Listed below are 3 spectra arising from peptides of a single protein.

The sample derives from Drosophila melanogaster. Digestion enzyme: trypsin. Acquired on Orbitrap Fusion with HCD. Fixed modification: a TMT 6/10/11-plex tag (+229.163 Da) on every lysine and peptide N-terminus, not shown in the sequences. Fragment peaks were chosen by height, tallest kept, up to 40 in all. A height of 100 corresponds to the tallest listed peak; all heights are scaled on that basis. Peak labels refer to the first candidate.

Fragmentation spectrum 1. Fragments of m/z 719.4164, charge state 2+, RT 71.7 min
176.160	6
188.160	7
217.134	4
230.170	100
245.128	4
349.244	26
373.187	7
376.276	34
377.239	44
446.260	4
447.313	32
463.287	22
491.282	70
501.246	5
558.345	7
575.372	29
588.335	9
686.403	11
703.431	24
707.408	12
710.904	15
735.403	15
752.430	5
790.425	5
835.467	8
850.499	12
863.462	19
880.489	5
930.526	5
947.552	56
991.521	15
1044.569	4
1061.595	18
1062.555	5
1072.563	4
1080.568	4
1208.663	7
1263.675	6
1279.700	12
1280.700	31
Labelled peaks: int(PF-CO) (217.134), cleaved tag (230.170), int(PF) (245.128), a1 (349.244), int(PFQ) (373.187), y1 (376.276), b1 (377.239), y2 (447.313), a2 (463.287), b2 (491.282), int(PFQQ) (501.246), y3-NH3 (558.345), y3 (575.372), b3 (588.335), y4-NH3 (686.403), y4 (703.431), a4 (707.408), p-NH3(2+) (710.904), b4 (735.403), a5 (835.467), y5 (850.499), b5 (863.462), y6-NH3 (930.526), y6 (947.552), b6 (991.521), y7-NH3 (1044.569), y7 (1061.595), b7 (1062.555)
Proposed peptides:
#1 FNPFQQAK, probability 0.99

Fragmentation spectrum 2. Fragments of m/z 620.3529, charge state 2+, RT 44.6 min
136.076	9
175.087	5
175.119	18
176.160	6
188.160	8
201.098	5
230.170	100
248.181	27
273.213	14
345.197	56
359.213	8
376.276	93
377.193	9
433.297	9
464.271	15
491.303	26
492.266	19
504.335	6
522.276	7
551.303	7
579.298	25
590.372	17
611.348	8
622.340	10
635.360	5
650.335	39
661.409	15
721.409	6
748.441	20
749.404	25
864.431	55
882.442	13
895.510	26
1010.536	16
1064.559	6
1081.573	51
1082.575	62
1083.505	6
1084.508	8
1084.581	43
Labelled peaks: cleaved tag (230.170), b1 (345.197), y1 (376.276), a2 (464.271), y2 (491.303), b2 (492.266), a3 (551.303), b3 (579.298), y3 (590.372), p-H2O(2+) (611.348), a4 (622.340), b4 (650.335), y4 (661.409), a5 (721.409), y5 (748.441), b5 (749.404), b6 (864.431), y6 (895.510)
Proposed peptides:
#1 DFSAVDK, probability 0.99

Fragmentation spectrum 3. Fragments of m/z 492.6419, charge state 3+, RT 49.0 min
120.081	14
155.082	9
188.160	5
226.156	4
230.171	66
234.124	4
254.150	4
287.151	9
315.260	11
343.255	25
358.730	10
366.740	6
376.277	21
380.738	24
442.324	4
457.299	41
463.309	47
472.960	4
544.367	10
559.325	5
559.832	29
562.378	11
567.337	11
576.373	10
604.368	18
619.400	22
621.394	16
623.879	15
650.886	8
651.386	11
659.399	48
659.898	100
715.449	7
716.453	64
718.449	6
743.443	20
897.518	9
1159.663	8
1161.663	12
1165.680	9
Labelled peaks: immonium F (120.081), int(PG) (155.082), cleaved tag (230.171), int(PGV) (254.150), a1 (315.260), b1 (343.255), y5(2+) (358.730), y1 (376.277), b4(2+) (380.738), b2 (457.299), y2 (463.309), y3-H2O (544.367), y3 (562.378), y8(2+) (567.337), a3 (576.373), b3 (604.368), y4 (619.400), y5 (716.453), b4-NH3 (743.443), b6-NH3 (897.518)
Proposed peptides:
#1 LNFRPGVSK, probability 0.99

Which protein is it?
Apolipoprotein lipid transfer particle (Apoltp, Q7KTG2).